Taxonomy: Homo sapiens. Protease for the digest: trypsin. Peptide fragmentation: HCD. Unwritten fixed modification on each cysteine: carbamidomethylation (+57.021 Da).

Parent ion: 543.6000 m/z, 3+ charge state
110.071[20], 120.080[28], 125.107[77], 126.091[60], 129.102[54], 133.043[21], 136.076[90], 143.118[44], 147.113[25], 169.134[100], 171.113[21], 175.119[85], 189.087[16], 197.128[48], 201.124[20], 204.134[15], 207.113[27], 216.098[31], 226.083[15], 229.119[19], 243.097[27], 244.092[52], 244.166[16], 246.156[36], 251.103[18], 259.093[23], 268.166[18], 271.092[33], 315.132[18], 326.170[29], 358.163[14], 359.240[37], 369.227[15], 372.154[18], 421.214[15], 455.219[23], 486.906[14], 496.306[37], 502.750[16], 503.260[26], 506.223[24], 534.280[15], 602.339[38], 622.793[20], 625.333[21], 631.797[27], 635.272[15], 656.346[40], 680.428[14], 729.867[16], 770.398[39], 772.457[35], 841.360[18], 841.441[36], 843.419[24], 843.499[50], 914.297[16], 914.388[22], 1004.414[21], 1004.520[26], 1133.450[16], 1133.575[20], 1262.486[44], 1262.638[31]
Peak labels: 110.071: imm H, 133.043: imm C(cam), 136.076: imm Y, 143.118: a1, 171.113: b1, 175.119: y1, 246.156: y2, 268.166: b2, 326.170: PVE internal, 358.163: VEE internal, 359.240: y3, 421.214: y7(2+), 496.306: y4
Candidate: [+42.0106]-KPVEEYANCHLAR
Chance of being right: 0.95
Calculated monoisotopic mass: 1627.7777 Da
Mass error: +0.3 ppm
Matched intensity: 24%
Cleavages seen: 7 of 12
Source protein: Serotransferrin (TF, P02787)
Position in protein: 588-600
Taxon: Homo sapiens
Precursor neutral mass: 1627.778 Da